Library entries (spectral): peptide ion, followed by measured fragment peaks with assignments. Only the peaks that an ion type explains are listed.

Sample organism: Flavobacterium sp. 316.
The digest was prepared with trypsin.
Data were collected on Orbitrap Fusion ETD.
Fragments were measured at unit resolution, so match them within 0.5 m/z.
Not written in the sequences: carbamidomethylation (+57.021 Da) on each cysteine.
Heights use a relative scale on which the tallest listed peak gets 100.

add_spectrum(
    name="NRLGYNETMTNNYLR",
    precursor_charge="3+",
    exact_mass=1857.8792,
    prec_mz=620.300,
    peakList=[(136.15,54,"immonium Y"),(175.21,43,"y1"),(271.28,28,"b2 or y2-NH3"),(288.28,28,"y2"),(424.20,21,"b7^2 or b4-NH3"),(441.31,23,"b4"),(565.32,27,"y4"),(604.41,38,"b5"),(679.41,51,"y5"),(718.44,51,"b6"),(719.42,23,"b6 13C"),(780.40,100,"y6"),(781.36,47,"y6 13C"),(847.45,47,"b7"),(848.39,26,"b7 13C"),(911.44,52,"y7"),(912.45,33,"y7 13C"),(948.50,24,"b8"),(1012.48,27,"y8"),(1013.52,19,"y8 13C")]
)
Confidence: 0.99

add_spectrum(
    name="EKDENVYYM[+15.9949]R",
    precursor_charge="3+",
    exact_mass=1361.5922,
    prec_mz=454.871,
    peakList=[(136.11,100,"immonium Y"),(157.11,5,"y1-H2O"),(175.15,17,"y1"),(240.17,11,"b2-H2O"),(258.19,14,"b2"),(322.17,9,"y2"),(355.21,11,"b3-H2O"),(484.22,6,"b4-H2O"),(485.29,32,"y3"),(486.26,9,"y3 13C"),(502.35,4,"b4"),(598.29,7,"b5-H2O"),(616.27,8,"b5"),(648.34,17,"y4"),(649.31,6,"y4 13C"),(697.36,4,"b6-H2O"),(715.35,2,"b6")]
)
Confidence: 0.99